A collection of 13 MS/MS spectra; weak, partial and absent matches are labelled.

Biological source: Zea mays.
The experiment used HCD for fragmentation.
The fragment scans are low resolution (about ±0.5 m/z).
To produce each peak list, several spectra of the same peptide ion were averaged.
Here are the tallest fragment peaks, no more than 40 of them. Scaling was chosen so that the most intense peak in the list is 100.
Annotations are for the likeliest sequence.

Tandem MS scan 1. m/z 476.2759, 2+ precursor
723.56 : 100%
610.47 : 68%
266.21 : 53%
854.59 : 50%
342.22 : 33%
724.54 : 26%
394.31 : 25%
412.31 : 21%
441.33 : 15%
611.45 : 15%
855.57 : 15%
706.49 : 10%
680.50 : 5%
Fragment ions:
412.31  y3
610.47  y5
723.56  y6
854.59  y7
342.22  b3
441.33  b4
266.21  y2-H2O
394.31  y3-H2O
706.49  y6-NH3
611.45  y5 M+1
724.54  y6 M+1
855.57  y7 M+1
First choice: PMIVVQHK
Confidence in the match: very strong

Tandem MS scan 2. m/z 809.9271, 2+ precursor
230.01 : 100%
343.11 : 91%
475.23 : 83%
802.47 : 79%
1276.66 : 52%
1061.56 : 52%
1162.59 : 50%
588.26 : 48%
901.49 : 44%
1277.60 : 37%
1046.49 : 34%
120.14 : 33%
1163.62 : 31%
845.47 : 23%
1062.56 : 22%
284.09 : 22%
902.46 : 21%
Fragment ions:
475.23  y4
588.26  y5
802.47  y7
901.49  y8
1061.56  y9
1162.59  y10
1276.66  y11
230.01  b2
343.11  b3
902.46  y8 M+1
1062.56  y9 M+1
1163.62  y10 M+1
1277.60  y11 M+1
First choice: NDLNTC[Carbamidomethyl]VTLLSQLK
Confidence in the match: very strong

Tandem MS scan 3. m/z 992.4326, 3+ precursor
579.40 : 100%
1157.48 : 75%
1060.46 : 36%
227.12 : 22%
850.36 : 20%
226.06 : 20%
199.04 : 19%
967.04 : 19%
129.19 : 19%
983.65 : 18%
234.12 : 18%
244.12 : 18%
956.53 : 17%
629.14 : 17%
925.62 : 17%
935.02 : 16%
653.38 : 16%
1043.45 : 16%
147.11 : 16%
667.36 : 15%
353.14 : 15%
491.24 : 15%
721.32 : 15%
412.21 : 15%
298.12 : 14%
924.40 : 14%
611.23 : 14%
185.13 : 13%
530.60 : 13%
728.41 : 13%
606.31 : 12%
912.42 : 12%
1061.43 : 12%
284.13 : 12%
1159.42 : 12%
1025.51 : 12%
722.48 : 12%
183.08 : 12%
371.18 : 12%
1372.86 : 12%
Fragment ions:
147.11  y1
234.12  y2
491.24  y5
606.31  y6
721.32  y7
850.36  y8
1060.46  y10
1157.48  y11
579.40  y11^2
967.04  y18^2
284.13  b3
371.18  b4
728.41  b7
1043.45  b10
353.14  b4-H2O
1025.51  b10-H2O
1061.43  y10 M+1
First choice: LGLSIDEDEAPEADTDM[Oxidation]PPLEDDAGESK
Confidence in the match: strong

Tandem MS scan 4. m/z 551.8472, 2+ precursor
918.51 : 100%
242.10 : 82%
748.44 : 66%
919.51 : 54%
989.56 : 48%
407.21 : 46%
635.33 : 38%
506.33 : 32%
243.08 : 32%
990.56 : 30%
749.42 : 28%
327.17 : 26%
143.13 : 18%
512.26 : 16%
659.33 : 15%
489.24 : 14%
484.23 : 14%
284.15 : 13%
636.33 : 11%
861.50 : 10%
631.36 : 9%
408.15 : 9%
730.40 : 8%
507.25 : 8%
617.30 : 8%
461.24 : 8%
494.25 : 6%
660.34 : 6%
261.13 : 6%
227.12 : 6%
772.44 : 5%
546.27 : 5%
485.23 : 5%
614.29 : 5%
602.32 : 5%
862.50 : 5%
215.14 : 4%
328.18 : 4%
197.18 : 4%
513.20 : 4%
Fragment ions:
407.21  y3
506.33  y4
635.33  y5
748.44  y6
861.50  y7
918.51  y8
989.56  y9
242.10  b3
489.24  y4-NH3
617.30  y5-H2O
730.40  y6-H2O
327.17  a4
408.15  y3 M+1
507.25  y4 M+1
636.33  y5 M+1
749.42  y6 M+1
862.50  y7 M+1
919.51  y8 M+1
990.56  y9 M+1
First choice: LAGLLEVFIK
Confidence in the match: very strong
Protein: Eukaryotic translation initiation factor 5 (EIF5, P55876)

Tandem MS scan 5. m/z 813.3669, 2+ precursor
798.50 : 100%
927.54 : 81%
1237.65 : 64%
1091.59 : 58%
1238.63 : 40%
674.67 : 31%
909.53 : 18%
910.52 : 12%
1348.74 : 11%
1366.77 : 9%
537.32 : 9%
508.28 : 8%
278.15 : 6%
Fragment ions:
798.50  y8
927.54  y9
1237.65  y11
909.53  y9-H2O
1348.74  y12-NH3
674.67  y12-H2O^2
508.28  a4
910.52  y9-H2O M+1
1238.63  y11 M+1
First choice: MEQFYEGSDGPPLR
Confidence in the match: weak

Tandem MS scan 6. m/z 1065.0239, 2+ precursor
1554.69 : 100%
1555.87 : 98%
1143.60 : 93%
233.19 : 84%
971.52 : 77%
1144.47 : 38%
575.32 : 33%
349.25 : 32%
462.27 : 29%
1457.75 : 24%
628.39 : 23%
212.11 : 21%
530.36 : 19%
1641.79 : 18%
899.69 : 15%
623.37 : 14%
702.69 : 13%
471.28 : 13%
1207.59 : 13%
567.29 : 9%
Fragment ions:
349.25  y3
971.52  y9
1143.60  y11
1457.75  y15
1554.69  y16
1641.79  y17
575.32  b5
471.28  b4-NH3
233.19  a2
1144.47  y11 M+1
1555.87  y16 M+1
First choice: LFINSPGGSITAGMGVYDAMK
Confidence in the match: strong

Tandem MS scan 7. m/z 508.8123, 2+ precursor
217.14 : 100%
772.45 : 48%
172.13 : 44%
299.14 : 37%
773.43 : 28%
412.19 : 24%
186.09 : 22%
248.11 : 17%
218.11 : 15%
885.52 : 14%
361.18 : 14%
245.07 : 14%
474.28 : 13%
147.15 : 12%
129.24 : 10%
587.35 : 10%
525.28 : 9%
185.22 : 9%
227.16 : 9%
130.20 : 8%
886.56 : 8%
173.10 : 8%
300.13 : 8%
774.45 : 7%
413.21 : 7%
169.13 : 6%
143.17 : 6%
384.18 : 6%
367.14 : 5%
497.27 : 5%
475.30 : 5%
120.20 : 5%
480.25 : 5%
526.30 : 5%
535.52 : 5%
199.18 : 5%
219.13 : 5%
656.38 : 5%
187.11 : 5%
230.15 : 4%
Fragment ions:
147.15  y1
248.11  y2
361.18  y3
474.28  y4
587.35  y5
772.45  y7
885.52  y8
245.07  b2
656.38  b6
230.15  y2-H2O
227.16  b2-H2O
412.19  b4-H2O
525.28  b5-H2O
217.14  a2
475.30  y4 M+1
773.43  y7 M+1
886.56  y8 M+1
First choice: MLGQILITK
Confidence in the match: very strong

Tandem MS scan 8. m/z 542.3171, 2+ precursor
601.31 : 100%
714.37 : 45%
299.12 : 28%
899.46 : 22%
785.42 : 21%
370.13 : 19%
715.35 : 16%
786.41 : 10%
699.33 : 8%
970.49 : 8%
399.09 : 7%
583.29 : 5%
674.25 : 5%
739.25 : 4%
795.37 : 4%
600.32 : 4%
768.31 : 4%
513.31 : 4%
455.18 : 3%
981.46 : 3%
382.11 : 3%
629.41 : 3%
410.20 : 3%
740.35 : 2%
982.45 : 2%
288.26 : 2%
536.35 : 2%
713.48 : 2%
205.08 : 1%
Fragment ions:
288.26  y2
601.31  y6
714.37  y7
785.42  y8
899.46  y9
970.49  y10
299.12  b3
370.13  b4
583.29  y6-H2O
715.35  y7 M+1
786.41  y8 M+1
First choice: LANAIGGQALR
Confidence in the match: very strong

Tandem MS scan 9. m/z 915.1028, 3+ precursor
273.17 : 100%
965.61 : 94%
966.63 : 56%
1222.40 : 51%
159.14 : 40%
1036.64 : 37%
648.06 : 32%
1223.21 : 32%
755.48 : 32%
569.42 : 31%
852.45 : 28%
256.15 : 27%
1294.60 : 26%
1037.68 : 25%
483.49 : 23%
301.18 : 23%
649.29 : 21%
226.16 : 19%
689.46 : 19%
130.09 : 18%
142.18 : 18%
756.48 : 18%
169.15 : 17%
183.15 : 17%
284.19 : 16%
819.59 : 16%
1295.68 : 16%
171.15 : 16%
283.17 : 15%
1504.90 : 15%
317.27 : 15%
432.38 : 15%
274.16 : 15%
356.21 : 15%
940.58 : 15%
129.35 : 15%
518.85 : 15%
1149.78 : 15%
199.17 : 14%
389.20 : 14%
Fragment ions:
317.27  y3
432.38  y4
569.42  y5
755.48  y6
965.61  y8
483.49  y8^2
1036.64  y9
518.85  y9^2
1149.78  y10
1504.90  y13
1222.40  y20^2
301.18  b2
689.46  b5
852.45  b6
130.09  y1-NH3
283.17  b2-H2O
284.19  b2-NH3
273.17  a2
159.14  imm(W)
756.48  y6 M+1
966.63  y8 M+1
1037.68  y9 M+1
First choice: NWPQYYHYSPEEIAPIWHDGIK
Confidence in the match: very strong

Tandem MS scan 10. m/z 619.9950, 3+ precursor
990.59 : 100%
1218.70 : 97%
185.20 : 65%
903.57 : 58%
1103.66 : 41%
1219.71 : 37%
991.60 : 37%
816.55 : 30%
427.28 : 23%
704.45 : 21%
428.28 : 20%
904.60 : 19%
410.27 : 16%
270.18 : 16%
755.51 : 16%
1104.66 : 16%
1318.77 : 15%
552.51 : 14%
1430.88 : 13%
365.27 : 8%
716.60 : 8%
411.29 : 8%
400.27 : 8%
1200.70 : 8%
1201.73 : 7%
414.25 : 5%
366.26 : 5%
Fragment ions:
427.28  y3
816.55  y6
903.57  y7
990.59  y8
1103.66  y9
552.51  y9^2
1218.70  y10
1430.88  y12
755.51  b7
716.60  b13^2
1200.70  y10-H2O
400.27  a4
410.27  b4-H2O or y3-NH3
904.60  y7 M+1
991.60  y8 M+1
1104.66  y9 M+1
1201.73  y10-H2O M+1
1219.71  y10 M+1
First choice: LEGQLVDLSSLLYDHR
Confidence in the match: strong

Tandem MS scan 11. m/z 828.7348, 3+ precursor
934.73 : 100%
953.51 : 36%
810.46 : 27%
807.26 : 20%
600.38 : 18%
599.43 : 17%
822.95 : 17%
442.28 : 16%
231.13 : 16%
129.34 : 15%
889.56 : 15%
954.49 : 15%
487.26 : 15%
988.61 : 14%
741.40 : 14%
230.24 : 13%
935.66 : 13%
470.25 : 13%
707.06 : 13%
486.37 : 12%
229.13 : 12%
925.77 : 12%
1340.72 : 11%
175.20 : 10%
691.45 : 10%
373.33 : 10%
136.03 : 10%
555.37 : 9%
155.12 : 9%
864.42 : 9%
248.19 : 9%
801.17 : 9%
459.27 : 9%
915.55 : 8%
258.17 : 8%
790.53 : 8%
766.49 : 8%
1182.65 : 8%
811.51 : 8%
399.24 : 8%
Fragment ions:
741.40  y6
953.51  y8
1182.65  y10
1340.72  y12
801.17  y14^2
934.73  y17^2
766.49  b14^2
229.13  y2-NH3
258.17  b2-H2O
373.33  b3-NH3
486.37  b4-H2O
487.26  b4-NH3
599.43  b5-H2O
600.38  b5-NH3
248.19  a2
822.95  parent-H2O^3
136.03  imm(Y)
954.49  y8 M+1
First choice: QFNNIPGLMEGTTKPDYATC[Carbamidomethyl]VK
Confidence in the match: strong

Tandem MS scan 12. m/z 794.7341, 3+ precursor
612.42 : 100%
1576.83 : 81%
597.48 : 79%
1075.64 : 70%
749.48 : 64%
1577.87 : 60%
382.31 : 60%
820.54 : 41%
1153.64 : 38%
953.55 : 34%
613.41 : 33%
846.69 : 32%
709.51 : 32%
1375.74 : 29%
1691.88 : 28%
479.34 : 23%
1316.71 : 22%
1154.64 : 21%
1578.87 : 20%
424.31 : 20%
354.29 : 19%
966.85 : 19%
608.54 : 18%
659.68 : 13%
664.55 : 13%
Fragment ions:
612.42  y5
749.48  y6
820.54  y7
1153.64  y10
1316.71  y11
1576.83  y13
1691.88  y14
846.69  y14^2
966.85  y17^2
382.31  y3-H2O
613.41  y5 M+1
1154.64  y10 M+1
1577.87  y13 M+1
First choice: LPPAAAAVDPYYVYAAHPDPQR
Confidence in the match: strong

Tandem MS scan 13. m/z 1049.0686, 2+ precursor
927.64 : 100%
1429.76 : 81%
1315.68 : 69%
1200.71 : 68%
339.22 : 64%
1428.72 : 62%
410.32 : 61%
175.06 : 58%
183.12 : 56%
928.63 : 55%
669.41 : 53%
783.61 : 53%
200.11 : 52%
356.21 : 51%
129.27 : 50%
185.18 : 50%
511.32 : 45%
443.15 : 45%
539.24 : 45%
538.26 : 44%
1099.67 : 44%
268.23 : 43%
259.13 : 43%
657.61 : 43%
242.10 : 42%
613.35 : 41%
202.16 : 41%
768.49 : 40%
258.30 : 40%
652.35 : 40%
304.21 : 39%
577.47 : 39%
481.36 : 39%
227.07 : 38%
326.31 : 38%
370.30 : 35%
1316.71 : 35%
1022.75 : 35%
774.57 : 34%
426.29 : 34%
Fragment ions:
175.06  y1
657.61  y6
927.64  y10
1099.67  y12
1200.71  y13
1315.68  y14
1428.72  y15
202.16  b2
259.13  b3
443.15  b5
669.41  b7
185.18  b2-NH3
242.10  b3-NH3
426.29  b5-NH3
538.26  b6-H2O
539.24  b6-NH3
652.35  b7-NH3
928.63  y10 M+1
1316.71  y14 M+1
First choice: NSGIALILDTGN[Deamidated]GGGVLGQLAR
Confidence in the match: strong